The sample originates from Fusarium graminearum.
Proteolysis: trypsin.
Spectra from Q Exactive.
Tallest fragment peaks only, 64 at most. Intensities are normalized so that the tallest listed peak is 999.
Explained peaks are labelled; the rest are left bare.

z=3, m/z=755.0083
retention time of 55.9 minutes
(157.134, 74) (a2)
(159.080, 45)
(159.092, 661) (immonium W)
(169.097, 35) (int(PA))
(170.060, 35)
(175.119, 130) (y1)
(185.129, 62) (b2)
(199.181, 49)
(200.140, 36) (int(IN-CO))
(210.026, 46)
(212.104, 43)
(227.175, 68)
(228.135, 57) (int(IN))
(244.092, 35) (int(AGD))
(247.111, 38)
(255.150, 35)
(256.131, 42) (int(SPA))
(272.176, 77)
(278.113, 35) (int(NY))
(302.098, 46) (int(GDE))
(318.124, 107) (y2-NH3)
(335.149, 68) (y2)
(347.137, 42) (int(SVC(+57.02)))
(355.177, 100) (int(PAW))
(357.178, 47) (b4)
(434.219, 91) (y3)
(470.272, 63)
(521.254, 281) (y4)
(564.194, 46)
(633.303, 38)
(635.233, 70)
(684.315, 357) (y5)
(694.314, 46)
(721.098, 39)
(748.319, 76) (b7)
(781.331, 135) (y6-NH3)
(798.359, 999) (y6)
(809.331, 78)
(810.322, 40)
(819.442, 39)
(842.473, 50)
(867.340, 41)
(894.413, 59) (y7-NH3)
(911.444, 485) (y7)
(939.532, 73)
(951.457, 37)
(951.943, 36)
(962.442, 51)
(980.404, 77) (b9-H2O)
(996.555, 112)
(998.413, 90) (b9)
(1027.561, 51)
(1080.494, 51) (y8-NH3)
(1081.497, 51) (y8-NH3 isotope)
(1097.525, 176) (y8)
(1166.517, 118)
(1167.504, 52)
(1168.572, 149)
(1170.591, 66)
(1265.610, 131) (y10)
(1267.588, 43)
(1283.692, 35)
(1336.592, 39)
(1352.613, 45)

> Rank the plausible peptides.
IAGDEFDYSPAWINYSVC(+57.02)R
Confidence: near certain

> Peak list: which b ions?
b2, b4, b7 and b9.

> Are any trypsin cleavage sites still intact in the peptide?
Zero missed sites.

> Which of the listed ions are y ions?
y1, y2, y3, y4, y5, y6, y7, y8 and y10.

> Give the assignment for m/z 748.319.
m/z 748.319 is identified as b7, representing the first 7 residues (IAGDEFD), charge 1+.